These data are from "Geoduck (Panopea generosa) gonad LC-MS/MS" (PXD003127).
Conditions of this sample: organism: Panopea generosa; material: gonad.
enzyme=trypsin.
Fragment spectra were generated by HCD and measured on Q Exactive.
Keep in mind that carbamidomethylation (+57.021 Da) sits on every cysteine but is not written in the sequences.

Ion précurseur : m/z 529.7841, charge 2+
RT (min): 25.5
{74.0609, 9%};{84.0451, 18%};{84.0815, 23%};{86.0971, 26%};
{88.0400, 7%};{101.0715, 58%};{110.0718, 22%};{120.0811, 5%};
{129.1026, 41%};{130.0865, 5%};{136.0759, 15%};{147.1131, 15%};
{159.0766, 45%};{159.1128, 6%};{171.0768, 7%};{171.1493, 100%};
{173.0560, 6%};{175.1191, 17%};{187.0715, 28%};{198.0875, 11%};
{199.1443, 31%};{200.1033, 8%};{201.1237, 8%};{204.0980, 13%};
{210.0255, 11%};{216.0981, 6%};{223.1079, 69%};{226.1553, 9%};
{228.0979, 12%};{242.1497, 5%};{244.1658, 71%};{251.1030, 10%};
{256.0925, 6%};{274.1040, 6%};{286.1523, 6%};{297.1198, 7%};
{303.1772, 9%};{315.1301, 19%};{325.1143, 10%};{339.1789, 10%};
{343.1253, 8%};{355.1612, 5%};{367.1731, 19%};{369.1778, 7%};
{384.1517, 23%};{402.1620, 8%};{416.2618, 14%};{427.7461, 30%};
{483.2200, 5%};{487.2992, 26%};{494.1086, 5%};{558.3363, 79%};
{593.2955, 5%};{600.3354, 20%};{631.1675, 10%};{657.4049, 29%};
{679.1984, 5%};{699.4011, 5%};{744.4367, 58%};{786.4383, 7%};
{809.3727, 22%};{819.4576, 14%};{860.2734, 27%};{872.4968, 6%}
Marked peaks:
- Q-NH3 immonium, 84.05
- L/I immonium, 86.10
- a1, 88.04
- Q immonium, 101.07
- a2, 159.08
- y1, 175.12
- b2, 187.07
- VAA internal, 242.15
- y2-NH3, 286.15
- b3-H2O, 297.12
- y2, 303.18
- b3, 315.13
- b4-H2O, 384.15
- b4, 402.16
- y3, 416.26
- y8-H2O²⁺, 427.75
- b5-H2O, 483.22
- y4, 487.30
- y5, 558.34
- y6, 657.40
- y7, 744.44
- y8, 872.50
Candidate: DAQSVAALQR, 0.99
Modified residues: none
Monoisotopic mass: 1057.5516 Da
Precursor error: +1.9 ppm
Explained intensity: 43%
Cleavages seen: 8 of 9
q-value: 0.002
Observed mass: 1057.554 Da
Residues whose order the peaks leave open: D1-A2